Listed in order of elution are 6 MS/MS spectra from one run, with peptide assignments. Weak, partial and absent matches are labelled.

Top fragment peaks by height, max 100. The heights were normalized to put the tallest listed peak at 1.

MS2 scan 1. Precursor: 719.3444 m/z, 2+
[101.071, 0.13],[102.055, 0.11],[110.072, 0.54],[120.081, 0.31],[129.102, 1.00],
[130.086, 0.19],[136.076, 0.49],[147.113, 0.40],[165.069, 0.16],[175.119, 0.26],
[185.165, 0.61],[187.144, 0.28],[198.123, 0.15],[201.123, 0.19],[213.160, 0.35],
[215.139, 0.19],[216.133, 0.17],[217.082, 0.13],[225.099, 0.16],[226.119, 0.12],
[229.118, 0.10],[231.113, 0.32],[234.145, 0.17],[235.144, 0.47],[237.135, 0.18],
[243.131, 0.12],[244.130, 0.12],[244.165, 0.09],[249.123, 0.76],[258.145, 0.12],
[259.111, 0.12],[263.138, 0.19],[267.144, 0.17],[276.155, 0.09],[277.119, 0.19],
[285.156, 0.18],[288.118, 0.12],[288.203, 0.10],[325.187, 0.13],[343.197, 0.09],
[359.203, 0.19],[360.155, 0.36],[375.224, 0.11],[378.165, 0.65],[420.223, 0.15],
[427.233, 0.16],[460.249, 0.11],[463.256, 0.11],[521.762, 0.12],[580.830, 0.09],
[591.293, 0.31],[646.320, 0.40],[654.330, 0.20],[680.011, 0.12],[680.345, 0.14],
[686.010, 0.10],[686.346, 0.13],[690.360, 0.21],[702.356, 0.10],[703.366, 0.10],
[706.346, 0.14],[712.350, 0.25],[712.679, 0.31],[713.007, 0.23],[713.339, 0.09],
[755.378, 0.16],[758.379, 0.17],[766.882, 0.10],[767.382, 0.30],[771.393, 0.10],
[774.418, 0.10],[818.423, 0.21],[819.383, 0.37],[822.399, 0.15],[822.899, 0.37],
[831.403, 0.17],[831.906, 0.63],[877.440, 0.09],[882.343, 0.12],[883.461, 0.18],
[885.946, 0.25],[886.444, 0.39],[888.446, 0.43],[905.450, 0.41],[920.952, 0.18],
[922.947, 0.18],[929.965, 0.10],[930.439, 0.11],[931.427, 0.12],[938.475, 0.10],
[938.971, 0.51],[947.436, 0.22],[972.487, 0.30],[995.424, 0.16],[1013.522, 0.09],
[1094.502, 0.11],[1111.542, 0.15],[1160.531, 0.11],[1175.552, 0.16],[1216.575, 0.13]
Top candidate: GVSVVIC[+57.0215]NGM[+15.9949]QEK at M+1, 0.80
Ion assignments: {"a2": 129.102, "y1": 147.113, "b9": 886.444, "y1-NH3": 130.086, "a3": 216.133, "y8": 995.424, "y10-H2O": 1175.552, "b4-H2O": 325.187, "Q immonium": 101.071, "y2-H2O": 258.145, "y8-CH4SO": 931.427, "b3": 244.130, "b3-H2O": 226.119, "y7": 882.343, "E immonium": 102.055, "y9": 1094.502, "y2": 276.155, "b4": 343.197}

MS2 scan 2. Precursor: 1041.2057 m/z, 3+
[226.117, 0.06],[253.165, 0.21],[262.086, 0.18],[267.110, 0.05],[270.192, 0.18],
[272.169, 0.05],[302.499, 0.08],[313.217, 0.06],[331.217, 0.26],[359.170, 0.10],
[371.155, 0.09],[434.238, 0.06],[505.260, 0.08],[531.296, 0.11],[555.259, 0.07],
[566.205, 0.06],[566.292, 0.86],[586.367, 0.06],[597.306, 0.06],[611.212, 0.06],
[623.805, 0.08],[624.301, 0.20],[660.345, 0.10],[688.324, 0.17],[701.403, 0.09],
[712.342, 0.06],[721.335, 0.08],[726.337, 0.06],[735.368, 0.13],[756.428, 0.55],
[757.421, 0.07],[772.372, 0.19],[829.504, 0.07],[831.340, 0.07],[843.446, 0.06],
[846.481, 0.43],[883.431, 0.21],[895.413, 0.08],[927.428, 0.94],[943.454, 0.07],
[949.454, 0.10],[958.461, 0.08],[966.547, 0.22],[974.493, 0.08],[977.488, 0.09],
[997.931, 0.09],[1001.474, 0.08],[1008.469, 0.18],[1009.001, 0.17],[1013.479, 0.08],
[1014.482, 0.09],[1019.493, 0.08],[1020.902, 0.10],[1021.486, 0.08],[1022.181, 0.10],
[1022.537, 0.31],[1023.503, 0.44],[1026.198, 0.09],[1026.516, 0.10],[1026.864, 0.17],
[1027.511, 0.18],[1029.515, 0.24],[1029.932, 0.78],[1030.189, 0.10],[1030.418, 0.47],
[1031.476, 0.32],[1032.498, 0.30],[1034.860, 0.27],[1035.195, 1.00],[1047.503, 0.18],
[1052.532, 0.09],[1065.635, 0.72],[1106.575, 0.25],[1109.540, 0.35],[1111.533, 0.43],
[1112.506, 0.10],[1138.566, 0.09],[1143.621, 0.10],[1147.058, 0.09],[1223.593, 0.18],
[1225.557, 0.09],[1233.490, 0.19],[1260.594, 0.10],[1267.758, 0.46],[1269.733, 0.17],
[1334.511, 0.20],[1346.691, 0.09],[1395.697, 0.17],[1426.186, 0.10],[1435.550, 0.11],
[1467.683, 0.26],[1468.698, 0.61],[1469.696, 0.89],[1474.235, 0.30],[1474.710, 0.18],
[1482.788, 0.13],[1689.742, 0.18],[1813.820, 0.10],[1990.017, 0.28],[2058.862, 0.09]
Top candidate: LRQFGVKPILDYSVEEDITQEEAERR at M+1, 0.90
Modifications: none
Calculated monoisotopic mass: 3119.5887 Da
Explained intensity: 30%
Bond coverage: 10 of 25
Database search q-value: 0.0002
Ion assignments: {"precursor-NH3³⁺": 1035.195, "y15²⁺": 927.428, "y9²⁺": 566.292, "b11": 1267.758, "y17-H2O²⁺": 1032.498, "b17": 1990.017, "precursor-H2O³⁺": 1034.860, "y2": 331.217, "b2-NH3": 253.165, "y10²⁺ 13C": 624.301, "y6-NH3": 772.372, "b2": 270.192, "y11²⁺": 688.324, "b24²⁺": 1395.697, "y4": 531.296, "y24²⁺": 1426.186, "y5": 660.345, "b6": 701.403, "y8-NH3": 1001.474, "y10²⁺": 623.805, "b7": 829.504}

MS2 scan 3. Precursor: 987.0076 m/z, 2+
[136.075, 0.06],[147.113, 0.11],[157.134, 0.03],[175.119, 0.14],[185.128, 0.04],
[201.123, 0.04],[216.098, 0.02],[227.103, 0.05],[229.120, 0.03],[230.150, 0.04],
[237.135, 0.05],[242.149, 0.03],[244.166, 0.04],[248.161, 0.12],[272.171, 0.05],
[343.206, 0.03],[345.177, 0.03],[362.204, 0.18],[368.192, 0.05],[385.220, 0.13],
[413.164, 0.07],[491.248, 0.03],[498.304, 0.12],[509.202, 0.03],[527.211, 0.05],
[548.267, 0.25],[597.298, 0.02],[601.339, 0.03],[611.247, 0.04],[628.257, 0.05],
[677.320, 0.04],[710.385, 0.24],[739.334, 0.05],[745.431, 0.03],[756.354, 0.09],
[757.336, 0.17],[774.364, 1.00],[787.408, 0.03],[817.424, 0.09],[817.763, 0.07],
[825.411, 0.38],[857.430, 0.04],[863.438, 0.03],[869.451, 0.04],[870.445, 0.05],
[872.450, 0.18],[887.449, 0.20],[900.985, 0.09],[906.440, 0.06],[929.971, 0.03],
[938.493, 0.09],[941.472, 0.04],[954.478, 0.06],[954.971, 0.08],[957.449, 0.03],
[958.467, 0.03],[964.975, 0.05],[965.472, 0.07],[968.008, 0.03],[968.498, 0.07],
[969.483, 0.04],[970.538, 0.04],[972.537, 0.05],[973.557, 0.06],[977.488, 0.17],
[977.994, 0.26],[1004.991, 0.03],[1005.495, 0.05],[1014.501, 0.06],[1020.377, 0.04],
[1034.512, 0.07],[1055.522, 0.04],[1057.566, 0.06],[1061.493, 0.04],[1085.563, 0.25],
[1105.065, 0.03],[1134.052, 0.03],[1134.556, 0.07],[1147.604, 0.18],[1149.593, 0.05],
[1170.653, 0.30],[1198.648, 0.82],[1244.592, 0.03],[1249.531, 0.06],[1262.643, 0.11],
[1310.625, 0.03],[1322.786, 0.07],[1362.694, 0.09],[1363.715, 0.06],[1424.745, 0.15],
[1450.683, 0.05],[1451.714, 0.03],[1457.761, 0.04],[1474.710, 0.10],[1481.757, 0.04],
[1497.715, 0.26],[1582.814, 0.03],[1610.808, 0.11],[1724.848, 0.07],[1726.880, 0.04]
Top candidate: IDRIPDDLFLPEGENTK at M+1, 0.99
Modifications: none
Calculated monoisotopic mass: 1970.9949 Da
Explained intensity: 65%
Bond coverage: 14 of 16
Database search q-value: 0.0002
Ion assignments: {"y7": 774.364, "b10": 1198.648, "b7": 825.411, "a10": 1170.653, "precursor-NH3²⁺": 977.994, "b9": 1085.563, "y5": 548.267, "b6": 710.385, "y8": 887.449, "y10": 1147.604, "y3": 362.204, "y15²⁺": 872.450, "y7-NH3": 757.336, "b12": 1424.745, "b3": 385.220, "b4": 498.304, "y2": 248.161, "y1": 147.113, "b14": 1610.808, "y13": 1474.710, "y7-H2O": 756.354, "b8": 938.493, "y9": 1034.512, "b15": 1724.848, "a9": 1057.566, "internal-PEGENT": 628.257, "internal-PE": 227.103, "b3-NH3": 368.192, "internal-PEGEN": 527.211, "y15-NH3": 1726.880, "a2": 201.123, "y2-H2O": 230.150, "b13": 1481.757, "b2": 229.120, "y3-NH3": 345.177, "y15-H2O²⁺": 863.438, "a14": 1582.814, "y4": 491.248, "y16²⁺": 929.971, "internal-NT": 216.098}

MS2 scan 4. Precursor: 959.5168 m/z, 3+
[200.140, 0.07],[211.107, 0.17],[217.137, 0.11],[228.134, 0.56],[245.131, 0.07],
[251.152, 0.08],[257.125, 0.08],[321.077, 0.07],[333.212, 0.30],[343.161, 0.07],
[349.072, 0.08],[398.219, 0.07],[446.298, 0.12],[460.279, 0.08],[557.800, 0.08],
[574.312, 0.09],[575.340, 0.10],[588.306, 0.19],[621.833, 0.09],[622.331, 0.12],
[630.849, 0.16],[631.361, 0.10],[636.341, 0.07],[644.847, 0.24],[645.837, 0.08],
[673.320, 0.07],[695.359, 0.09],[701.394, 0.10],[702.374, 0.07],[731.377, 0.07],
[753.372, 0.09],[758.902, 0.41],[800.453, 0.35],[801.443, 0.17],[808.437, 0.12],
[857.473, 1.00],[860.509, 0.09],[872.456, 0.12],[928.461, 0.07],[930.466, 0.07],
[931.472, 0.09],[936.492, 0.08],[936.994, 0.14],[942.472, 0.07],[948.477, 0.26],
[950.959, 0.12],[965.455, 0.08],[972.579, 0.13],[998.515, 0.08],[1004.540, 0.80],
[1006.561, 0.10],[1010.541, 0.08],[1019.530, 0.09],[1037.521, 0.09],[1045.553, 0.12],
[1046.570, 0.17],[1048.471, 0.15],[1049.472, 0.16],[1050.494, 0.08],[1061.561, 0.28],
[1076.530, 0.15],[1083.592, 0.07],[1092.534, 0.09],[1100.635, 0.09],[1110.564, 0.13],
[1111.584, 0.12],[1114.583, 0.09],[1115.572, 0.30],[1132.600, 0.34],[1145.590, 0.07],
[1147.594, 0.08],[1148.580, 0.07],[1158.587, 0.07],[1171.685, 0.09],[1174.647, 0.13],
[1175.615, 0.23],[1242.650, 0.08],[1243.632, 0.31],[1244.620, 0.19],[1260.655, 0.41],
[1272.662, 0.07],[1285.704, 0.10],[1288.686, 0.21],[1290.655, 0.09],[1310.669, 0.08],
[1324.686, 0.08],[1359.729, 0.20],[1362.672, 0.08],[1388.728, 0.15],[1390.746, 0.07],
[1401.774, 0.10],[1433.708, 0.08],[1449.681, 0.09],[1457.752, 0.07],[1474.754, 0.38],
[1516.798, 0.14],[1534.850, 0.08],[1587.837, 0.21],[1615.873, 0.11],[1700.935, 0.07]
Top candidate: VQSDKDKFQVIIDVQQFGPQEISVK at M+1, 0.99
Modifications: none
Calculated monoisotopic mass: 2874.5127 Da
Explained intensity: 64%
Bond coverage: 17 of 24
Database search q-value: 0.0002
Organism: Nasonia vitripennis
Ion assignments: {"y8": 857.473, "y9": 1004.540, "b2": 228.134, "y11": 1260.655, "b13²⁺": 758.902, "y13": 1474.754, "y7": 800.453, "y10": 1132.600, "y11-NH3": 1243.632, "y10-NH3": 1115.572, "y3": 333.212, "b8": 948.477, "b11²⁺": 644.847, "b10": 1175.615, "b11": 1288.686, "y14": 1587.837, "y12": 1359.729, "b10²⁺": 588.306, "b2-NH3": 211.107, "y24²⁺": 1388.728, "b9": 1076.530, "b13": 1516.798, "b16²⁺ 13C": 936.994, "y4": 446.298, "y11-H2O²⁺ 13C": 622.331, "b14²⁺": 808.437, "b15²⁺": 872.456, "b14": 1615.873, "b12": 1401.774, "y5": 575.340, "b12²⁺": 701.394, "b8-H2O 13C": 931.472, "y10-H2O": 1114.583, "y11-H2O²⁺": 621.833, "b16²⁺": 936.492, "y23²⁺": 1324.686, "y11-H2O": 1242.650, "y10-H2O²⁺": 557.800, "internal-QQ": 257.125, "b11-NH3²⁺": 636.341, "internal-DVQ": 343.161, "y22-NH3²⁺": 1272.662, "b10-NH3": 1158.587, "a2": 200.140, "y15": 1700.935, "b6": 673.320, "b8-H2O": 930.466}

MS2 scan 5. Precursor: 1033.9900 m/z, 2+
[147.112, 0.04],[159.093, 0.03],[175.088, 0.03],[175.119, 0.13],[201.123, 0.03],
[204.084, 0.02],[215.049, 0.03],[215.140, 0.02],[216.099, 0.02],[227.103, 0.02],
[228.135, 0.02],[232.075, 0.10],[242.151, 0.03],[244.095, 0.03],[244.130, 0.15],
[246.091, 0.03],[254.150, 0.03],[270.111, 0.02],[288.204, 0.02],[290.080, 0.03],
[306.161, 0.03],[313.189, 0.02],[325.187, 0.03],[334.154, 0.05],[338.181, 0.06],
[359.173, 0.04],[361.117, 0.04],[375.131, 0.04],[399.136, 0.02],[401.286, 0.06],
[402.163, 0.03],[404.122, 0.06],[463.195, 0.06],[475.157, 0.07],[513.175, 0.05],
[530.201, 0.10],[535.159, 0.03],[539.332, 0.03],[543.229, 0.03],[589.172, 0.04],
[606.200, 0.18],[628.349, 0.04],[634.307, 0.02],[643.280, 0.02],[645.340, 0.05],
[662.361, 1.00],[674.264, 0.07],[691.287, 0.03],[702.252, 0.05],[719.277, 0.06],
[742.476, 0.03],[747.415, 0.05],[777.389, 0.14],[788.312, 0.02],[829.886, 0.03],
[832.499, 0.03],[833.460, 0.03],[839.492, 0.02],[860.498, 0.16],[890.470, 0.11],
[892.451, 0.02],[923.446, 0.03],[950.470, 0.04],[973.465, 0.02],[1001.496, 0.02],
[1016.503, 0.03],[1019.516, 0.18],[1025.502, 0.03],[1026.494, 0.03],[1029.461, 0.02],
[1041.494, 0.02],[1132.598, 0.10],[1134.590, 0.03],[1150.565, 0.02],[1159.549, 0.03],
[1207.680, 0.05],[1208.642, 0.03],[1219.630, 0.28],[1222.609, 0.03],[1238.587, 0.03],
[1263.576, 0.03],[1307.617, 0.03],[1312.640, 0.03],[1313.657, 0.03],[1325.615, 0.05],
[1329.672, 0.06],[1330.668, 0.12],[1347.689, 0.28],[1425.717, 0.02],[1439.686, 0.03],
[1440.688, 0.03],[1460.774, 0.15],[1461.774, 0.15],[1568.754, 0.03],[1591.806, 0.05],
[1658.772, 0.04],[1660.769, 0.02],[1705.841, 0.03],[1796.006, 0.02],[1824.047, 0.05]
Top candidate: AC[+57.0215]ENMIQSLELDPNLYR at M+1, 0.99
Modifications: carbamidomethylation on C2
Calculated monoisotopic mass: 2064.9609 Da
Explained intensity: 61%
Bond coverage: 13 of 16
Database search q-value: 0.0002
Ion assignments: {"y5": 662.361, "y11": 1347.689, "y10": 1219.630, "y8": 1019.516, "b5": 606.200, "y12 13C": 1461.774, "y12": 1460.774, "y6": 777.389, "y1": 175.119, "y11-NH3": 1330.668, "y7": 890.470, "b2": 232.075, "y9": 1132.598, "b4": 475.157, "y11-H2O": 1329.672, "y2": 338.181, "internal-C[+57.0215]EN": 404.122, "y13": 1591.806, "b6-NH3": 702.252, "y5-NH3": 645.340, "b5-NH3": 589.172, "internal-NMI": 359.173, "b3": 361.117, "internal-ENM": 375.131, "internal-C[+57.0215]E": 290.080, "internal-SL": 201.123, "internal-C[+57.0215]ENM": 535.159, "internal-NM": 246.091, "internal-IQ": 242.151, "internal-PNL": 325.187, "y14": 1705.841, "internal-QS": 216.099, "y8-H2O": 1001.496, "internal-NL": 228.135}

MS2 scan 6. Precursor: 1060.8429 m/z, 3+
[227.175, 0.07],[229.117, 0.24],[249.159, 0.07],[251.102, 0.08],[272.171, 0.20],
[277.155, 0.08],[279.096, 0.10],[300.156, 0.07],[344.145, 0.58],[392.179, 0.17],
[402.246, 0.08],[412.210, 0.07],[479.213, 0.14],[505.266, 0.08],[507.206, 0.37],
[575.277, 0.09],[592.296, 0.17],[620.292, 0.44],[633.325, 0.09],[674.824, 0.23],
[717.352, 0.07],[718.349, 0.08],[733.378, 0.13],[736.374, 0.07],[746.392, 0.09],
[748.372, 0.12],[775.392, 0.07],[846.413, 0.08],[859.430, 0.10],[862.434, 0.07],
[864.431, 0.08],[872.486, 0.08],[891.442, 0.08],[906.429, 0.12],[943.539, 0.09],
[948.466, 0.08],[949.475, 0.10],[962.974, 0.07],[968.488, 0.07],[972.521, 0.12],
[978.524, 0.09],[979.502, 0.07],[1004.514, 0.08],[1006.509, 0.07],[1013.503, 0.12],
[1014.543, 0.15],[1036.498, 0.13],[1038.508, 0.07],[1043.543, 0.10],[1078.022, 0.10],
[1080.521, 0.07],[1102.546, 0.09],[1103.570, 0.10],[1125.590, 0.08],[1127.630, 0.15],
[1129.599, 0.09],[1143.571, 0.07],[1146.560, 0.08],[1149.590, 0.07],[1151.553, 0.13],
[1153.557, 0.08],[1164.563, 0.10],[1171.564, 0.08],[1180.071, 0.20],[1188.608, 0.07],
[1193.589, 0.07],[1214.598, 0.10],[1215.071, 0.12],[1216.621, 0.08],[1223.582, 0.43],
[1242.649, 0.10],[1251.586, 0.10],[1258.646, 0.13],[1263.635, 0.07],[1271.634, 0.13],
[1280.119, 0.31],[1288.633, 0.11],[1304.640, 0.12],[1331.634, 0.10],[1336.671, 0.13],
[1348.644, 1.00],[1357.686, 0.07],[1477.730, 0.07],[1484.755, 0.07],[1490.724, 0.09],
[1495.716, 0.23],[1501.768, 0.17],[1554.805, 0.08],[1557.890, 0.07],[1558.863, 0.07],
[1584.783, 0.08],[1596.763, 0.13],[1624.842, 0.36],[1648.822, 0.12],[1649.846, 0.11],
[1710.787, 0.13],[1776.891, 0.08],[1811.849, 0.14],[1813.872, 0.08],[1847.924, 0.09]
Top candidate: DLDYLISGFETLTNTFPSGASSSNSSSKPR at M+2, 0.99
Modifications: none
Calculated monoisotopic mass: 3177.5102 Da
Explained intensity: 60%
Bond coverage: 22 of 29
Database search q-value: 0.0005
Organism: Nasonia vitripennis
Ion assignments: {"y14": 1348.644, "b3": 344.145, "b5": 620.292, "y24²⁺": 1223.582, "b4": 507.206, "y25²⁺": 1280.119, "b2": 229.117, "y15": 1495.716, "y14²⁺": 674.824, "y23²⁺": 1180.071, "y2": 272.171, "internal-LDY": 392.179, "a5": 592.296, "y18": 1811.849, "a4": 479.213, "y22²⁺": 1151.553, "y17": 1710.787, "y10": 1036.498, "y16": 1596.763, "y26²⁺": 1336.671, "b6": 733.378, "y24-NH3²⁺": 1215.071, "y15²⁺": 748.372, "y18²⁺": 906.429, "y20²⁺": 1013.503, "y12": 1164.563, "y21²⁺": 1078.022, "y13": 1251.586, "internal-DY": 279.096, "y9": 949.475, "b8-H2O": 859.430, "y14-NH3": 1331.634, "y12-H2O": 1146.560, "internal-DY-CO": 251.102, "internal-YL": 277.155, "internal-LDYL": 505.266, "y23-NH3²⁺": 1171.564, "b10": 1153.557, "b16-NH3": 1813.872, "y15-H2O": 1477.730, "internal-LI": 227.175, "y8": 862.434, "y19²⁺": 962.974, "y7": 775.392, "internal-YL-CO": 249.159}

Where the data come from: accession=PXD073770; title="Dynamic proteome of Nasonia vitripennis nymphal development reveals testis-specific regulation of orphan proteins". The sample was obtained from Nasonia vitripennis. Digestion of the proteins employed trypsin. Note that the instrument was Q Exactive HF.